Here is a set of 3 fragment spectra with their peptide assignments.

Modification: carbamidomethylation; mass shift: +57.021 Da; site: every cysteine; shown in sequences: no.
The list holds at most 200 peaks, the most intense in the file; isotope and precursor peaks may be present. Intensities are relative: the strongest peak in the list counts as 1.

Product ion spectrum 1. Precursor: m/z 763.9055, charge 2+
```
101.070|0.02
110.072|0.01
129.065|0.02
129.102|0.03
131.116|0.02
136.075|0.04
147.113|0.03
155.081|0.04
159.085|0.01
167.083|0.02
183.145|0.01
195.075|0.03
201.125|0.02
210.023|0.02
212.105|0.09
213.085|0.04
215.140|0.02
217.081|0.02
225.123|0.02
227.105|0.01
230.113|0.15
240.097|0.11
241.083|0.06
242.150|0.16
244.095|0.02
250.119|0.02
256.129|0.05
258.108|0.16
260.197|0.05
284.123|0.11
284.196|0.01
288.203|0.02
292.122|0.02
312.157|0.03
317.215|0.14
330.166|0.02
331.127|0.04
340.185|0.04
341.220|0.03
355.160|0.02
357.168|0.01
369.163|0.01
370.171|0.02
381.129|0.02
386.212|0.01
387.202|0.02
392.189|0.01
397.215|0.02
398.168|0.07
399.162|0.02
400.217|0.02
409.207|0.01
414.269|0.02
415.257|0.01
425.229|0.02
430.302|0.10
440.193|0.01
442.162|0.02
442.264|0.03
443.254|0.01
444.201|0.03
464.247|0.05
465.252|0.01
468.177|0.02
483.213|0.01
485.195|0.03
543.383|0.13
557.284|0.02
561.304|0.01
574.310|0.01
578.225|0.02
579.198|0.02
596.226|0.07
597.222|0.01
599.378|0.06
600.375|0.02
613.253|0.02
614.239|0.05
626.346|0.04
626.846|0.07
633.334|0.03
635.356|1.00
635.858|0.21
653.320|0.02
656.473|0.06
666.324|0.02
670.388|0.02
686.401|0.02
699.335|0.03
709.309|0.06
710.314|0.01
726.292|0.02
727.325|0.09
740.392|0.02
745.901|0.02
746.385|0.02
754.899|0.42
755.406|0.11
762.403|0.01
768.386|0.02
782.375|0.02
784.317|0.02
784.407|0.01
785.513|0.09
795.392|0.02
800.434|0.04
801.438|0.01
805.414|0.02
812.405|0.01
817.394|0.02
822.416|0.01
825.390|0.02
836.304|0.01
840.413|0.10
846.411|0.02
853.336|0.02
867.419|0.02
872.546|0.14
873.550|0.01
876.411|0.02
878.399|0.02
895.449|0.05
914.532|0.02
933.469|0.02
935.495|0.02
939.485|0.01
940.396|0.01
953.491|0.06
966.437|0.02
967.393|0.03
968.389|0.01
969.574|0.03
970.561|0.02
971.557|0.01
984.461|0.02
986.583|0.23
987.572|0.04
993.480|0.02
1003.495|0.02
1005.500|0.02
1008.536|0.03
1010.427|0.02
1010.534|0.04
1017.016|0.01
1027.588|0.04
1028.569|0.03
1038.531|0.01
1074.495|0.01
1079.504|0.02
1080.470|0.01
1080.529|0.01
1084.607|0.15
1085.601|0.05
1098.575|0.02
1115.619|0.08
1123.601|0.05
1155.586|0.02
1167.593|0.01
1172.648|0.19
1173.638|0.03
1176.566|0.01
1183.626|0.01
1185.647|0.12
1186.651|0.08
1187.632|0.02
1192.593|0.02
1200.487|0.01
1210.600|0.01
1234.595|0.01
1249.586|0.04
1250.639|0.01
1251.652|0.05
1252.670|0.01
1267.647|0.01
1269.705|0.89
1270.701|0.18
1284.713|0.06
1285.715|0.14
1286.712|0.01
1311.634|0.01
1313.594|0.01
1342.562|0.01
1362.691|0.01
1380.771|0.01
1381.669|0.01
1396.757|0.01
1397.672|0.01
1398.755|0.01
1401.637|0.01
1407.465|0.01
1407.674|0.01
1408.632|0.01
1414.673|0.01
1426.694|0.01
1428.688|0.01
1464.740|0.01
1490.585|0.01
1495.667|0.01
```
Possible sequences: {"QEPGENSEILLGLK": "almost certain"}
Formula: C66H111N17O24; Monoisotopic mass: 1525.7988 Da; Intensity explained: 57%; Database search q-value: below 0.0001; Observed mass: 1525.796 Da
Peak assignments:
  147.113 y1
  260.197 y2
  317.215 y3
  430.302 y4
  543.383 y5
  656.473 y6
  785.513 y7
  872.546 y8
  986.583 y9
  1172.648 y11
  1269.705 y12
  635.356 y12(2+)
  1398.755 y13
  258.108 b2
  355.160 b3
  1210.600 b11
  129.102 y1-H2O
  626.346 y12-H2O(2+)
  626.846 y12-NH3(2+)
  240.097 b2-H2O
  241.083 b2-NH3
  853.336 b8-H2O
  967.393 b9-NH3
  1079.504 b10-H2O
  1192.593 b11-H2O
  1362.691 b13-H2O
  101.070 a1
  230.113 a2
  754.899 precursor-H2O(2+)
  155.081 internal PG
  217.081 internal SE
  227.105 internal EP
  284.123 internal EPG
  284.196 internal LLG
  312.157 internal SEI-H2O
  330.166 internal SEI
  331.127 internal ENS
  398.168 internal PGEN
  485.195 internal PGENS
  614.239 internal PGENSE
  635.858 y12(2+) M+1
  755.406 precursor-H2O(2+) M+1
  873.550 y8 M+1
  968.389 b9-NH3 M+1
  1270.701 y12 M+1

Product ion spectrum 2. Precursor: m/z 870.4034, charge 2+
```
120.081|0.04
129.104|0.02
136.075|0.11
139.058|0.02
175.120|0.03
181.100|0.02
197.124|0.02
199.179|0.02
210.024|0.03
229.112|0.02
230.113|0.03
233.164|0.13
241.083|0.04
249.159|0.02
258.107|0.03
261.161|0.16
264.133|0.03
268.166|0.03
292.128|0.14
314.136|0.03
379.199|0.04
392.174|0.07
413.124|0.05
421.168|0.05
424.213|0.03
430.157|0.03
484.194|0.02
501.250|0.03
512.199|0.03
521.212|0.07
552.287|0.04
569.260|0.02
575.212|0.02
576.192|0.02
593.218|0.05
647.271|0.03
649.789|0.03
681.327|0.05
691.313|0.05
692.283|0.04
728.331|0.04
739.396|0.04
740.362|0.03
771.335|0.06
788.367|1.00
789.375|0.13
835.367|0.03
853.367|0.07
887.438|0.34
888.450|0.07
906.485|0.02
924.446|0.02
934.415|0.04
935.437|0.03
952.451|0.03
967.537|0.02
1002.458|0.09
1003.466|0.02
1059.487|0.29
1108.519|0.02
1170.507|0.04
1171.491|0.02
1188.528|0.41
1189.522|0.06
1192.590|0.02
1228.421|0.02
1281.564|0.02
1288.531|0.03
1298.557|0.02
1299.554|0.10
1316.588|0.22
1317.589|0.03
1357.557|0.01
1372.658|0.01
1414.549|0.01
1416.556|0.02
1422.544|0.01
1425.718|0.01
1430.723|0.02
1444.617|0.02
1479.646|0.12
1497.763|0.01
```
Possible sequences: {"FLYQEGDVPGLECGR": "almost certain"}
Formula: C76H114N20O25S; Monoisotopic mass: 1738.7985 Da; Intensity explained: 81%; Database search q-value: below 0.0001; Observed mass: 1738.792 Da
Peak assignments:
  175.120 y1
  392.174 y3
  521.212 y4
  691.313 y6
  788.367 y7
  887.438 y8
  1002.458 y9
  1059.487 y10
  1188.528 y11
  1316.588 y12
  1479.646 y13
  261.161 b2
  552.287 b4
  681.327 b5
  853.367 b7
  952.451 b8
  771.335 y7-NH3
  1170.507 y11-H2O
  1171.491 y11-NH3
  1298.557 y12-H2O
  1299.554 y12-NH3
  649.789 y12-H2O(2+)
  835.367 b7-H2O
  934.415 b8-H2O
  233.164 a2
  924.446 a8
  230.113 internal QE-CO
  258.107 internal QE
  264.133 internal YQ-CO
  268.166 internal PGL
  292.128 internal YQ
  421.168 internal YQE
  430.157 internal QEGD
  120.081 Imm-F
  136.075 Imm-Y
  789.375 y7 M+1
  1003.466 y9 M+1
  1189.522 y11 M+1
  1317.589 y12 M+1

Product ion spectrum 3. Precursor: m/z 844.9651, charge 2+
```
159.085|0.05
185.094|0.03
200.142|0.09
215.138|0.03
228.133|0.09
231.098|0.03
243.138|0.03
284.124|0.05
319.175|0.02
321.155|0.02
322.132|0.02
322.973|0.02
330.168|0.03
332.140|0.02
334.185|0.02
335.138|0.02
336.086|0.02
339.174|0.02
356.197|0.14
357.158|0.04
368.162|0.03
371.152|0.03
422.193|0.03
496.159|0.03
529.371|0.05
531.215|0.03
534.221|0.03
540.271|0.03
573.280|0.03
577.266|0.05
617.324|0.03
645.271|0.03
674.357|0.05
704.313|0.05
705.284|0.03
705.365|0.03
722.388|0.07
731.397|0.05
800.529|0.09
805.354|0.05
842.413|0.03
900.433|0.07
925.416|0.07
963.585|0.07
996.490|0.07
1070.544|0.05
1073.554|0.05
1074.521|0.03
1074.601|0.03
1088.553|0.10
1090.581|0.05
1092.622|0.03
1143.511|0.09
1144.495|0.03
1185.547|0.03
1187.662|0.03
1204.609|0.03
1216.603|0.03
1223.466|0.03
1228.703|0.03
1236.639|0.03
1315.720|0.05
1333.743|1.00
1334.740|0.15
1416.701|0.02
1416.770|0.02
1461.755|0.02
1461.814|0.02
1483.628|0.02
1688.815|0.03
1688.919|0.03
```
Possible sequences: {"NLQPGSEYAVTLVAVK": "highly likely"}
Formula: C76H125N19O24; Monoisotopic mass: 1687.9145 Da; Intensity explained: 52%; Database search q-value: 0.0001; Observed mass: 1687.916 Da
Peak assignments:
  529.371 y5
  800.529 y8
  963.585 y9
  1092.622 y10
  1333.743 y13
  1461.814 y14
  731.397 y14(2+)
  228.133 b2
  356.197 b3
  1074.601 y10-H2O
  1315.720 y13-H2O
  722.388 y14-H2O(2+)
  1143.511 b11-NH3
  200.142 a2
  1688.919 precursor
  215.138 internal TL
  534.221 internal PGSEY
  1334.740 y13 M+1

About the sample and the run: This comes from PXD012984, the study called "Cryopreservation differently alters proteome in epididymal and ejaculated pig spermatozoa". The sample derives from Sus scrofa domesticus. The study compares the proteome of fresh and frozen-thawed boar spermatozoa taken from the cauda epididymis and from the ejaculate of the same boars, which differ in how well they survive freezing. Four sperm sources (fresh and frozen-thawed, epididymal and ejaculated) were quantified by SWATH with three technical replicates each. Sample conditions: material: spermatozoa. enzyme=trypsin. The mass spectrometer used for acquisition was TripleTOF 5600.